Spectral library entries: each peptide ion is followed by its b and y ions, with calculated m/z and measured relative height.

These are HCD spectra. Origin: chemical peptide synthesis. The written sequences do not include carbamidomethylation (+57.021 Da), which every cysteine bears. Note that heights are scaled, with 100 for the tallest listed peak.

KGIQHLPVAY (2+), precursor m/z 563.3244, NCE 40
182.081|60 y1+;
186.124|1 b2+;
253.118|23 y2+;
282.666|21 b5++;
299.208|4 b3+;
339.208|27 b6++;
387.735|38 b7++;
427.266|7 b4+;
437.269|7 b8++;
449.239|9 y4+;
472.787|1 b9++;
562.324|3 y5+;
564.325|67 b5+;
677.409|100 b6+;
774.462|3 b7+;
873.531|7 b8+;
944.568|4 b9+

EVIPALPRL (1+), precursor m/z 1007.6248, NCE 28
342.202|22 b3+;
385.256|62 y3+;
498.340|18 y4+;
510.292|51 b5+;
623.376|49 b6+;
666.430|59 y6+;
876.530|61 b8+;
878.582|100 y8+

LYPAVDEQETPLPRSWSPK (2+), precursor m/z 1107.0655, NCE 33
147.113|3 y1+;
244.166|20 y2+;
277.155|9 b2+;
331.198|9 y3+;
374.207|3 b3+;
445.245|5 b4+;
544.313|2 b5+;
604.309|2 y5+;
713.378|2 y12++;
760.410|3 y6+;
777.899|7 y13++;
835.413|4 y14++;
857.463|23 y7+;
884.947|6 y15++;
920.465|3 y16++;
968.992|100 y17++;
970.547|2 y8+;
1045.484|1 b9+;
1050.523|10 y18++;
1067.600|38 y9+;
1146.531|1 b10+;
1168.647|18 y10+;
1297.690|11 y11+;
1425.749|7 y12+;
1554.791|6 y13+;
1669.818|7 y14+;
1768.886|1 y15+;
1936.976|1 y17+

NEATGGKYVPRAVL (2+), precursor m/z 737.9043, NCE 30
244.093|90 b2+;
315.130|49 b3+;
416.178|15 b4+;
530.319|12 y10++;
555.361|100 y5+;
580.843|43 y11++;
616.362|86 y12++;
622.823|12 b12++;
654.430|36 y6+;
672.357|34 b13++;
680.883|32 y13++;
817.493|77 y7+;
821.379|16 b8+;
920.447|27 b9+;
945.588|18 y8+;
1002.609|27 y9+;
1059.631|64 y10+;
1160.679|57 y11+;
1231.716|23 y12+

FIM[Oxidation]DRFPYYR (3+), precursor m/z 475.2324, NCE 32
175.119|15 y1+;
261.160|6 b2+;
299.653|4 y4++;
338.182|5 y2+;
340.165|1 b5++;
451.238|28 y6++;
501.246|7 y3+;
508.751|20 y7++;
582.269|100 y8++;
598.298|27 y4+;
638.811|41 y9++;
679.323|4 b5+;
745.367|9 y5+

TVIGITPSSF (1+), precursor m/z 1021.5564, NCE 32
166.086|5 y1+;
201.123|27 b2+;
253.118|12 y2+;
314.207|9 b3+;
340.150|7 y3+;
371.229|44 b4+;
437.203|100 y4+;
484.313|11 b5+;
538.251|50 y5+;
585.361|12 b6+;
682.413|2 b7+;
708.356|2 y7+;
821.440|6 y8+

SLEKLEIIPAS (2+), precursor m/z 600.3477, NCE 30
177.087|2 y2+;
201.123|2 b2+;
274.140|100 y3+;
330.166|2 b3+;
387.224|5 y4+;
407.239|1 b7++;
458.261|3 b4+;
463.781|1 b8++;
512.308|2 b9++;
571.345|8 b5+;
700.388|11 b6+;
813.472|36 b7+;
926.556|42 b8+

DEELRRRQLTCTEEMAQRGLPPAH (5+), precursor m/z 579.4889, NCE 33
156.077|100 y1+;
211.113|2 y4++;
227.114|3 y2+;
245.077|3 b2+;
324.167|4 y3+;
421.219|16 y4+;
433.237|1 b10+++;
473.764|5 y9++;
478.257|1 b7++;
486.581|2 b11+++;
520.263|3 b12+++;
539.285|6 y10++;
563.278|12 b13+++;
603.806|6 y11++;
606.292|12 b14+++;
649.352|1 b10++;
649.972|2 b15+++;
668.327|2 y12++;
768.371|2 b18+++;
787.378|12 b19+++;
825.073|29 b20+++;
844.413|2 b13++;
908.934|2 b14++

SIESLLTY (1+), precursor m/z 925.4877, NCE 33
182.081|5 y1+;
201.123|100 b2+;
283.129|26 y2+;
330.166|82 b3+;
417.198|79 b4+;
530.282|31 b5+;
643.366|8 b6+;
744.414|5 b7+

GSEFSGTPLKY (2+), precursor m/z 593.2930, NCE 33
145.061|27 b2+;
182.081|22 y1+;
274.103|25 b3+;
310.176|82 y2+;
311.184|8 y5++;
421.172|5 b4+;
423.260|8 y3+;
508.204|3 b5+;
520.313|100 y4+;
565.225|1 b6+;
621.361|11 y5+;
666.273|5 b7+;
678.382|30 y6+;
765.414|88 y7+;
876.410|4 b9+;
912.483|61 y8+;
1041.525|10 y9+